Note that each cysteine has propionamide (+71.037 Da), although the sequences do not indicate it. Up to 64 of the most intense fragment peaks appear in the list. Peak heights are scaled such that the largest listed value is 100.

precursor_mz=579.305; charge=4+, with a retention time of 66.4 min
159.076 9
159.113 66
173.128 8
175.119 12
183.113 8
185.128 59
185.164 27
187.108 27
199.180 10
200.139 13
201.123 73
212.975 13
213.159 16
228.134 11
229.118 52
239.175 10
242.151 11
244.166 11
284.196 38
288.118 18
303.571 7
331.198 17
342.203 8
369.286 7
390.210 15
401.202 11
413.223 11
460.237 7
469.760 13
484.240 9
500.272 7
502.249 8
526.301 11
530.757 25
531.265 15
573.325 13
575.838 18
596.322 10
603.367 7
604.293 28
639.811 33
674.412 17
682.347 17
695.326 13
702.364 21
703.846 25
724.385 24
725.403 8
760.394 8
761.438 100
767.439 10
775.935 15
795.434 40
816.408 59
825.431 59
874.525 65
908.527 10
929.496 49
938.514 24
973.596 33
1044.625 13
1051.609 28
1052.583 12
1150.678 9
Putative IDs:
1) RPEELGLLQAFGTGSRPDSQR (prob. 90%)
Modified residues: none
Formula: C98H160N32O33
Calculated monoisotopic mass: 2313.1826 Da
Bond coverage: 9 of 20
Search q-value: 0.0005
Protein match: Solute carrier family 41 member (SLC41A3, A0A3Q1LNZ9)
Location: 10-30
Protein's organism: Bos taurus
Measured neutral mass: 2313.191 Da
Order not shown by the fragments: R1-G6, T13-D18, S19-Q20
Assignments: y1 = 175.119, y3 = 390.210, y9^2 = 502.249, y10^2 = 530.757, y11^2 = 604.293, y12^2 = 639.811, b6 = 682.347, y13-NH3^2 = 695.326, y13^2 = 703.846, y14^2 = 760.394, a7 = 767.439, b7 = 795.434, b8 = 908.527
Probable second peptide in the scan: SVTGEIVLITGAGHGIGR, charge 3, m/z 579.66; its peaks: b2 = 187.108, y6 = 596.322, y8 = 724.385, y9 = 825.431, y10 = 938.514

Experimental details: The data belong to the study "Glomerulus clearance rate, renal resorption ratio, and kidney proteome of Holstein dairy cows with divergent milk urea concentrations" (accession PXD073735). The analysed material came from Bos taurus. The protein sample was treated with trypsin for digestion. Data acquired on Q Exactive HF.